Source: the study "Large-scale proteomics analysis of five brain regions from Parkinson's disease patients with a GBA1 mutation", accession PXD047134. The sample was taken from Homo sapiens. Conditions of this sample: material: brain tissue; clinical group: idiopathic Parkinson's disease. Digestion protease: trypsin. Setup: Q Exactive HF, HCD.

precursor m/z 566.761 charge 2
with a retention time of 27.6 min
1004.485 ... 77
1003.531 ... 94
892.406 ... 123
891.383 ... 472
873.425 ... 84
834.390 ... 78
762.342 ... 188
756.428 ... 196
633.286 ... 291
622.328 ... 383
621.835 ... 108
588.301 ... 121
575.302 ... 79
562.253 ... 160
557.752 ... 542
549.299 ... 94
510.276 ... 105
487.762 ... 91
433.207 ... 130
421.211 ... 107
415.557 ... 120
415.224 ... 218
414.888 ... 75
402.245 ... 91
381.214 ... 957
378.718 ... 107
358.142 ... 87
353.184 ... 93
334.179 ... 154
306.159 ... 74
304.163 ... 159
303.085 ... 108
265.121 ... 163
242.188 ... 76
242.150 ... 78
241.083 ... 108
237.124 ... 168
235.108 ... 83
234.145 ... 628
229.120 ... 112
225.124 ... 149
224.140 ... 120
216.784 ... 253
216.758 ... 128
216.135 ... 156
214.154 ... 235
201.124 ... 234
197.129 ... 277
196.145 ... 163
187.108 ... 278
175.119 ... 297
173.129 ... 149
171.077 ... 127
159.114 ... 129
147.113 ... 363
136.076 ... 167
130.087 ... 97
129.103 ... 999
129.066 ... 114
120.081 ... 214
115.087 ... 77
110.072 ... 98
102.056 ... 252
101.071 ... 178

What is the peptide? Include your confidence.
1. QLEEAEEER: 0.99

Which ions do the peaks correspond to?
y1 at 175.119, y2 at 304.163, y3 at 433.207, y4 at 562.253, y5 at 633.286, y7 at 891.383, b2 at 242.150, b2-H2O at 224.140, b2-NH3 at 225.124, b3-H2O at 353.184, a1 at 101.071, a2 at 214.154, precursor-H2O^2 at 557.752, E immonium at 102.056

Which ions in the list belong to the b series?
b2.

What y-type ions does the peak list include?
y1, y2, y3, y4, y5 and y7.

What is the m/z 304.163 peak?
That's y2 at m/z 304.163, in other words the last 2 residues (ER), charge 1+.

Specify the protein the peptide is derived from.
Protein FAM171B (FAM171B, Q6P995), residues 58 to 66.